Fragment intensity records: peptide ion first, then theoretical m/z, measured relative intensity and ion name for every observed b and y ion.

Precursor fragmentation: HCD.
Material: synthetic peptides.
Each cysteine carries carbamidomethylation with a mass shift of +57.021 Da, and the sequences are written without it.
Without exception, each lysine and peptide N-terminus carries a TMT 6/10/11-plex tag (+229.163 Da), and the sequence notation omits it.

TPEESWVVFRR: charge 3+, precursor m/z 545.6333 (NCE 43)
<pre>
175.119|999 <y1+>
239.648|30 <y3++>
289.182|90 <y4++>
331.220|779 <y2+>
338.716|90 <y5++>
431.756|60 <y6++>
475.272|210 <y7++>
478.288|120 <y3+>
539.793|130 <y8++>
557.313|450 <b3+>
577.357|170 <y4+>
604.315|30 <y9++>
652.840|370 <y10++>
676.425|110 <y5+>
686.356|470 <b4+>
730.890|30 <b10++>
773.388|480 <b5+>
862.505|30 <y6+>
949.537|20 <y7+>
959.467|80 <b6+>
1058.536|30 <b7+>
</pre>

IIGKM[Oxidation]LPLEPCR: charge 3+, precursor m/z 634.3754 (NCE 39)
<pre>
175.119|430 <y1+>
335.150|30 <y2+>
343.254|470 <b1+>
432.202|999 <y3+>
435.812|230 <b4++>
456.338|150 <b2+>
509.330|150 <b5++>
513.360|50 <b3+>
561.245|70 <y4+>
565.872|170 <b6++>
614.399|20 <b7++>
670.941|50 <b8++>
674.329|40 <y5+>
723.394|20 <y10++>
735.462|100 <b9++>
771.382|400 <y6+>
779.936|40 <y11++>
864.004|20 <b11++>
884.466|80 <y7+>
</pre>

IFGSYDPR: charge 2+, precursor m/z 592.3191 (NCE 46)
<pre>
175.119|719 <y1+>
272.172|999 <y2+>
343.254|170 <b1+>
490.323|50 <b2+>
547.344|50 <b3+>
634.376|40 <b4+>
912.466|20 <b6+>
</pre>